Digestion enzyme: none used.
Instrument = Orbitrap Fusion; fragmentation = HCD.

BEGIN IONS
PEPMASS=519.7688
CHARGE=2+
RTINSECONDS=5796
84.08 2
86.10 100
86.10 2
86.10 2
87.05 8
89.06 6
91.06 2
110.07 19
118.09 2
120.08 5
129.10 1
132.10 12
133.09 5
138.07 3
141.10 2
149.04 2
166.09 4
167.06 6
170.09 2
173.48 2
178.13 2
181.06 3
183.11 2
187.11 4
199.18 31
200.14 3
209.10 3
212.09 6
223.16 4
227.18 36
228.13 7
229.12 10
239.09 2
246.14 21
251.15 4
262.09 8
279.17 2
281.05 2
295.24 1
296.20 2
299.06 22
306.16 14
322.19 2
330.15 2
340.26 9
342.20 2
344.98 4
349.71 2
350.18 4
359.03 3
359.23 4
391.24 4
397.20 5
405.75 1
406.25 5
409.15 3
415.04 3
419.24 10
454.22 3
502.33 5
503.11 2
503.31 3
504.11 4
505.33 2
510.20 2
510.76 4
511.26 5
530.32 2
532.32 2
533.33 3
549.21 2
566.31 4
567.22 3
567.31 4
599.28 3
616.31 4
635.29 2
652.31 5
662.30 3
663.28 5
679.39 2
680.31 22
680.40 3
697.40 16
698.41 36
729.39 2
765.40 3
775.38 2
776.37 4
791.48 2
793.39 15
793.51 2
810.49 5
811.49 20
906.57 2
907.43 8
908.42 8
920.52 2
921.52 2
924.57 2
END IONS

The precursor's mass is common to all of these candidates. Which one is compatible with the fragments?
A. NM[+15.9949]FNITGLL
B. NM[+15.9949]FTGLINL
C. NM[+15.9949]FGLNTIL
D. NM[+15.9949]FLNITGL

B fits best. The number of matched b and y ions is 4 for A, 10 for B, 4 for C and 4 for D.

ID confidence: high, 99%
Peak identities:
86.10: Imm-L/I
87.05: a1
120.08: Imm-F
132.10: y1
228.13: y2-H2O
229.12: y2-NH3
246.14: y2
262.09: b2
342.20: y3-NH3
359.23: y3
409.15: b3
510.20: b4
510.76: parent-H2O²⁺
511.26: parent-NH3²⁺
549.21: b5-H2O
567.22: b5
616.31: b6-CH4SO
652.31: a6
662.30: b6-H2O
663.28: b6-NH3
680.31: b6
729.39: b7-CH4SO
765.40: a7
775.38: b7-H2O
776.37: b7-NH3
793.39: b7
907.43: b8